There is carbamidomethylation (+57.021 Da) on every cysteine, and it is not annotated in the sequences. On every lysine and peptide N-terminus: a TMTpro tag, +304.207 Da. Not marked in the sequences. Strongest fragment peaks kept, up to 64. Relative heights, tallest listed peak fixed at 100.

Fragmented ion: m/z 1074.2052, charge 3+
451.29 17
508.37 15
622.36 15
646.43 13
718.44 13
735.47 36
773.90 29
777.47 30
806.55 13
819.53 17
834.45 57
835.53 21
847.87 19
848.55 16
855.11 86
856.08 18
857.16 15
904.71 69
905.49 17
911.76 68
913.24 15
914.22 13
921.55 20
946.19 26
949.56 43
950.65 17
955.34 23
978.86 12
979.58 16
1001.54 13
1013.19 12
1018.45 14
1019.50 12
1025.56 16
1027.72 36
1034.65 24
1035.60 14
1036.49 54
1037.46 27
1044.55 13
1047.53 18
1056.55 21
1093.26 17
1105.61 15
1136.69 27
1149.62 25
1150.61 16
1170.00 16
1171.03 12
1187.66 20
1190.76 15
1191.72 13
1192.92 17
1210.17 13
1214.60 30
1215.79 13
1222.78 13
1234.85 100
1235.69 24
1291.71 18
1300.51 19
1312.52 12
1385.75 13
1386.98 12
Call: VSDTDVLADACWALSYLSDGPNDK
Chance of being right: 90%
Next best: none found
Mods: only the fixed ones
Elemental formula: C128[13C]14H220N30[15N]4O48S
Monoisotopic mass: 3219.5891 Da
Bonds covered: 13 of 23
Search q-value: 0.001
Taxon: Homo sapiens
Labelled peaks:
y1	451.29
y4	777.47
b12++	819.53
y5	834.45
y5 isotope	835.53
b13++	855.11
b14++	911.76
b6	921.55
y6	949.56
y6 isotope	950.65
b16-H2O++	1027.72
b7	1034.65
b7 isotope	1035.60
y7	1036.49
y7 isotope	1037.46
b17++	1093.26
b8	1105.61
b18++	1136.69
y8	1149.62
b20++	1222.78
b10	1291.71
b23++	1385.75

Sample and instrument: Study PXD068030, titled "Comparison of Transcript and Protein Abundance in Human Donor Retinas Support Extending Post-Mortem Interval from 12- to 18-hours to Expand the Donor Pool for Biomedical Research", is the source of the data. Organism(s): Homo sapiens. Recorded for this sample: material: retina (macular punch inferior to fovea); mixed in multiplex: post-mortem interval 12 h and 18 h, 7 donors; fraction: high pH fraction 27% acetonitrile. Protein digestion was performed with trypsin. Acquired on Orbitrap Eclipse with CID. Low-resolution MS/MS; allow 0.5 m/z on fragment masses.